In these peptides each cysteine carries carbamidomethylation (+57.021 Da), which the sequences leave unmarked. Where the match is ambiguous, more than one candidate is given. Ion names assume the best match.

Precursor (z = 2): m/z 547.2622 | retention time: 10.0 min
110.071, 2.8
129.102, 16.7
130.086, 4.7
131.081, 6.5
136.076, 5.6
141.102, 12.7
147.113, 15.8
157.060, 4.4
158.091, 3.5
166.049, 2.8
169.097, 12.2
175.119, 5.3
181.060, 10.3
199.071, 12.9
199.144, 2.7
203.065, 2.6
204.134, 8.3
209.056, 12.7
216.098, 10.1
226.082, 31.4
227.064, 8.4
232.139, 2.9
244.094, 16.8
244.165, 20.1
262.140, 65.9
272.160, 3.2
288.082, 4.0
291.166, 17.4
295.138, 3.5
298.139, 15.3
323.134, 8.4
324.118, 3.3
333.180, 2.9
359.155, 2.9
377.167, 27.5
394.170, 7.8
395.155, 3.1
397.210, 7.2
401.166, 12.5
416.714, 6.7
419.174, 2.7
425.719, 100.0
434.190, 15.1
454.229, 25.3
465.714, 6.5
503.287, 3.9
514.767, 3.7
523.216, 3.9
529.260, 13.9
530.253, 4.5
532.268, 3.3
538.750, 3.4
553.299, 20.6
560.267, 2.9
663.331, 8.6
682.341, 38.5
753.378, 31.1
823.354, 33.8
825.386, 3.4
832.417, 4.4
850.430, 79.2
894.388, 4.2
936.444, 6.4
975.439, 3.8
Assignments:
147.113	y_1 +K
204.134	y_2 +G
291.166	y_3 +S
454.229	y_4 +Y
553.299	y_5 +V
682.341	y_6 +E
753.378	y_7 +A
850.430	y_8 +P
425.719	y_8²⁺
244.094	b_2 +EN
129.102	y_1-H2O
130.086	y_1-NH3
832.417	y_8-H2O
416.714	y_8-H2O²⁺
226.082	b_2-H2O
227.064	b_2-NH3
323.134	b_3-H2O
324.118	b_3-NH3
394.170	b_4-H2O
395.155	b_4-NH3
523.216	b_5-H2O
216.098	a_2
538.750	p-NH3²⁺
141.102	int. PA-CO
169.097	int. PA
298.139	int. PAE
397.210	int. PAEV
560.267	int. PAEVY
136.076	immonium Y
Interpretation: ENPAEVYSGK [99%]
Precursor mass error: +1.0 ppm
Intensity explained: 62%
Bonds covered: 8 of 9
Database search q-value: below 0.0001

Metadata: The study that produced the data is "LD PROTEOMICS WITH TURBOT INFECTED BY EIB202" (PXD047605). The sample under study is from Scophthalmus maximus. The sample: material: liver lipid droplets; time: 48 hours post-injection; treatment: PBS injection (control). enzyme=trypsin. Mass spectrometer Q Exactive HF, fragmentation HCD.